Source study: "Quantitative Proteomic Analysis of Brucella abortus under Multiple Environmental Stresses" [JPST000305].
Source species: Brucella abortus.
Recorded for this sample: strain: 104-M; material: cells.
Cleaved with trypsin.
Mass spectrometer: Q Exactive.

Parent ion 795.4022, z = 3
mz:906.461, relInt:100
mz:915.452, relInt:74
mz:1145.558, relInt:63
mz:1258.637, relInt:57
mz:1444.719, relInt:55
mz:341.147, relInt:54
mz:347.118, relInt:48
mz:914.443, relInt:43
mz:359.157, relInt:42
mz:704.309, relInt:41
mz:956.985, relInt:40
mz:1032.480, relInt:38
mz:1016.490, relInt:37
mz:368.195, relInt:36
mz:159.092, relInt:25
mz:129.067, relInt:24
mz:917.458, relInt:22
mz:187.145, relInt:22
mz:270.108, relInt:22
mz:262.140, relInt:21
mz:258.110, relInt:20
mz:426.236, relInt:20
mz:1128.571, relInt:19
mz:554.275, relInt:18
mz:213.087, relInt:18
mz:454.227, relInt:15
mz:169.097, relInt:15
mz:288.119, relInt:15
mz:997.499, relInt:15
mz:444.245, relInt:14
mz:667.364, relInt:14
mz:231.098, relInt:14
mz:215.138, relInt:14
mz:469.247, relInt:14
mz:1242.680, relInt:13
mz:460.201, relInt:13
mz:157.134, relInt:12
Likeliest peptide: AGETITPAAQWLLDNHYQIDK, probability 99%
Molecular formula: C107H162N28O34 | Share of listed intensity explained: 68% | From protein: Cyclic beta 1-2 glucan synthetase (BruAb1_0108, Q57FR0) | Residues: 86-106 | Protein's organism: Brucella abortus | Order not fixed by the main ion series: A1-G2, P7-Q10, N15-I19, D20-K21
Peak identities: {"129.067": "b2", "159.092": "Imm-W", "169.097": "internal-PA", "187.145": "internal-TI-CO", "213.087": "internal-ET-H2O", "215.138": "internal-TI", "231.098": "internal-ET", "258.110": "b3", "262.140": "y2", "270.108": "internal-GET-H2O", "288.119": "internal-GET", "341.147": "b4-H2O", "359.157": "b4", "368.195": "internal-PAAQ", "454.227": "b5-H2O", "554.275": "internal-PAAQW", "906.461": "y15(2+)", "917.458": "y7", "956.985": "y16(2+)", "1032.480": "y8", "1128.571": "y19(2+)", "1145.558": "y9", "1258.637": "y10", "1444.719": "y11"}